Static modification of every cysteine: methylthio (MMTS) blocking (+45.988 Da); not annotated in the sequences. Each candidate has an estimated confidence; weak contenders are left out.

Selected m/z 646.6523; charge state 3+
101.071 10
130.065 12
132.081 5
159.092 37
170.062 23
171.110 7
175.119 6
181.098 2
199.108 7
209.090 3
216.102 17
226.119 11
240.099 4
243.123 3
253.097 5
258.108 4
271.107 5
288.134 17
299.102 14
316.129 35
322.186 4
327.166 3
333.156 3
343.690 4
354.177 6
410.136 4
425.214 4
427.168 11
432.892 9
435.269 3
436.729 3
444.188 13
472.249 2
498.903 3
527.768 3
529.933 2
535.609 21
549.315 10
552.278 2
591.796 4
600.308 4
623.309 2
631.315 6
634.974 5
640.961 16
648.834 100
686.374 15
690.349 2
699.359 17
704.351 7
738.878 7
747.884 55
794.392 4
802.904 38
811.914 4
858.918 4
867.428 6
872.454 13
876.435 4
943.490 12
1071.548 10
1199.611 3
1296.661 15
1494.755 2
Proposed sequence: WEQPTPQQAWHNLFR, 50% or WEQPTPQQAWHNIFR, 50%
Observed mass: 1936.935 Da
Annotated peaks for the first candidate: {"101.071": "imm(Q)", "159.092": "imm(W)", "175.119": "y1", "181.098": "int PT-H2O", "199.108": "int PT", "226.119": "int QP", "240.099": "int EQ-H2O", "258.108": "int EQ", "288.134": "a2", "316.129": "b2", "322.186": "y2", "327.166": "int QPT", "343.690": "y5^2", "354.177": "int PQQ", "425.214": "int PQQA", "435.269": "y3", "436.729": "y6^2", "444.188": "b3", "472.249": "y7^2", "527.768": "y8-NH3^2", "549.315": "y4", "552.278": "int PTPQQ", "591.796": "y9-NH3^2", "600.308": "y9^2", "648.834": "y10^2", "686.374": "y5", "690.349": "y11-H2O^2", "699.359": "y11^2", "738.878": "y12-H2O^2", "747.884": "y12^2", "802.904": "y13-H2O^2", "811.914": "y13^2", "867.428": "y14-H2O^2", "872.454": "y6", "876.435": "y14^2", "943.490": "y7", "1071.548": "y8", "1199.611": "y9", "1296.661": "y10", "1494.755": "y12"}

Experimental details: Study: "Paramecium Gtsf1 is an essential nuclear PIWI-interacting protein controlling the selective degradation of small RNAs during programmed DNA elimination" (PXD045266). The sample was taken from Paramecium triaurelia. The proteins underwent trypsin digestion. The spectra were recorded on LTQ Orbitrap Elite.